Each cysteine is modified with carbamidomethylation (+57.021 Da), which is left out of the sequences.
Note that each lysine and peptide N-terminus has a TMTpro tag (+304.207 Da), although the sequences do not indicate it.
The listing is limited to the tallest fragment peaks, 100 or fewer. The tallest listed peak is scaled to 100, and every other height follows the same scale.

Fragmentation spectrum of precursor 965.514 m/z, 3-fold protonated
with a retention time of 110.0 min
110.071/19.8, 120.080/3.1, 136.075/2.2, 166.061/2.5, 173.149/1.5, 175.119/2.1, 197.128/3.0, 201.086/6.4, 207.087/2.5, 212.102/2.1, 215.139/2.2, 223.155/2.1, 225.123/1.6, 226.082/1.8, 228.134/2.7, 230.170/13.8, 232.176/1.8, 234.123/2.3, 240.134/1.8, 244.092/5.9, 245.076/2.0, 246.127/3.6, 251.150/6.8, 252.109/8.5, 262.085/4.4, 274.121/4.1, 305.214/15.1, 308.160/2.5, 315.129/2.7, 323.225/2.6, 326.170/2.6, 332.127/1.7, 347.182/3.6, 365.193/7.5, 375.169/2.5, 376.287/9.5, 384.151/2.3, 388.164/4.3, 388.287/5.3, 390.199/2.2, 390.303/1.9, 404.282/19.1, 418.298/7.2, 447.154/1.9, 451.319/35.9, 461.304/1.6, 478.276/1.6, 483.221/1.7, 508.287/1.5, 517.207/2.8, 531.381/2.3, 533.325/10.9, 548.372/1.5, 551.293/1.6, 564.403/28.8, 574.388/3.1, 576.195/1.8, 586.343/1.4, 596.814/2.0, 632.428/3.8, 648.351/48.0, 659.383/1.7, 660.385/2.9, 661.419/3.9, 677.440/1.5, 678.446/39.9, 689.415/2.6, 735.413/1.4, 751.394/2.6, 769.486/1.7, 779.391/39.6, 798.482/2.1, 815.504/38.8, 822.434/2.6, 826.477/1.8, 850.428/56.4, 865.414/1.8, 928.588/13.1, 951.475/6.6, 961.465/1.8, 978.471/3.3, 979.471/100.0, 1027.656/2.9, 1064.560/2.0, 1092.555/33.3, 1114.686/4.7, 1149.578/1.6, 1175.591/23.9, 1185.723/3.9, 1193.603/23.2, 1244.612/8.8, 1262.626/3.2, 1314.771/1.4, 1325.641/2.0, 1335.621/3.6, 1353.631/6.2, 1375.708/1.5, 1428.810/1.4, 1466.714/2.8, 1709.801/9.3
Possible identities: {"VEDMAELTCLNEASVLHNLK": "99%"}
Matched intensity: 85%
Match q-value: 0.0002
Observed mass: 2893.520 Da
Order not shown by the fragments: none
Peak identities: 110.07 = immonium H, 197.13 = internal LT-H2O, 201.09 = internal AE, 215.14 = internal LT, 223.16 = internal LH-CO, 226.08 = internal NE-H2O, 228.13 = internal LN, 244.09 = internal NE, 245.08 = internal ED, 246.13 = internal CL-CO, 251.15 = internal LH, 252.11 = internal HN, 262.09 = internal TC, 274.12 = internal CL, 305.21 = tag ion, 315.13 = internal NEA, 332.13 = internal MAE, 365.19 = internal LHN, 375.17 = internal LTC, 376.29 = a1, 388.16 = internal CLN, 404.28 = b1, 447.15 = internal EDMA, 451.32 = y1, 478.28 = internal LHNL, 517.21 = internal CLNE, 533.33 = b2, 564.40 = y2, 648.35 = b3, 661.42 = y3-NH3, 678.45 = y3, 751.39 = a4, 779.39 = b4, 798.48 = y4-NH3, 815.50 = y4, 822.43 = a5, 850.43 = b5, 928.59 = y5, 951.48 = a6, 961.47 = b6-H2O, 979.47 = b6, 1027.66 = y6, 1064.56 = a7, 1092.56 = b7, 1114.69 = y7, 1175.59 = b8-H2O, 1185.72 = y8, 1193.60 = b8, 1314.77 = y9, 1325.64 = a9, 1335.62 = b9-H2O, 1353.63 = b9, 1428.81 = y10, 1466.71 = b10, 1709.80 = b12

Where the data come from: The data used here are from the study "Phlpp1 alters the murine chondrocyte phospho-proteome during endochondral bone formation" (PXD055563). This sample is of Mus musculus origin. Recorded for this sample: material: chondrocytes; extract: total protein (unenriched); fraction: 03. Enzymatic digestion was performed using trypsin. The peptides were measured on Orbitrap Fusion Lumos.